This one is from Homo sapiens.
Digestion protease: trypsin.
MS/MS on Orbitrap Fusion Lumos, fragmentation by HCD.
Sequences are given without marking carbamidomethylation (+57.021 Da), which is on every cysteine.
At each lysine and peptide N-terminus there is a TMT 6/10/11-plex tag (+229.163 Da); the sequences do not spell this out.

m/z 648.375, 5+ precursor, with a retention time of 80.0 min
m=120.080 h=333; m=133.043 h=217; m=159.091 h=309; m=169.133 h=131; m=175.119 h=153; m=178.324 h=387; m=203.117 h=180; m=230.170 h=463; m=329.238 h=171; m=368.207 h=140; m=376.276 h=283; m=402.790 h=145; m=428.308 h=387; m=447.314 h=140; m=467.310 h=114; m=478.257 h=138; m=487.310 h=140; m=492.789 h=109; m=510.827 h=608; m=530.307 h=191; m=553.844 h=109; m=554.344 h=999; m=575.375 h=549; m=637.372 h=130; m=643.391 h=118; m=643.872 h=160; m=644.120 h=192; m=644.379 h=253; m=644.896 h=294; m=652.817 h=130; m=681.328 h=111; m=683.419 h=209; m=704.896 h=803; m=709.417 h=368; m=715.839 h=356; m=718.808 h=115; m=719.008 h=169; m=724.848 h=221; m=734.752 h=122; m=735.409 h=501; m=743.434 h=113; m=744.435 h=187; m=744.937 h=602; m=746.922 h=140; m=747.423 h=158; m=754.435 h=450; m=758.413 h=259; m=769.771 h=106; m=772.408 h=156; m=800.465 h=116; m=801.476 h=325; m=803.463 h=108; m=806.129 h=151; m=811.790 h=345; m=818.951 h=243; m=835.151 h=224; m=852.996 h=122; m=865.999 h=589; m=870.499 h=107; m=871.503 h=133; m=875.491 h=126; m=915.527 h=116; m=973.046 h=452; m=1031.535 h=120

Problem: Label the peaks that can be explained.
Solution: y1 376.276 | y2 447.314 | y3(2+) 402.790 | y4(2+) 467.310 | y5(2+) 510.827 | y6(2+) 554.344 | y8(2+) 704.896 | y9(2+) 754.435 | y10(2+) 818.951 | y11(2+) 875.491 | y14(3+) 769.771 | y16(3+) 835.151 | b1 329.238 | b2 428.308 | b3 575.375 | b4 735.409 | b7(2+) 644.896 | b8(2+) 709.417 | b9(2+) 744.937 | b10(2+) 801.476 | b11(2+) 865.999 | b12(2+) 915.527 | b13(2+) 973.046 | internal KE 487.310 | immonium F 120.080 | immonium C(cam) 133.043 | immonium W 159.091 | tag ion 230.170

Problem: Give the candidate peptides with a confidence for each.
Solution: VVFCPVKEALEVDWSSEKAK [99%]
Looks chimeric with: MFHPNVYADGSICLDILQNR/4 at m/z 648.83, with y1 175.119 | y4 530.307 | y5 643.391 | y6 758.413 | y7 871.503 | y8 1031.535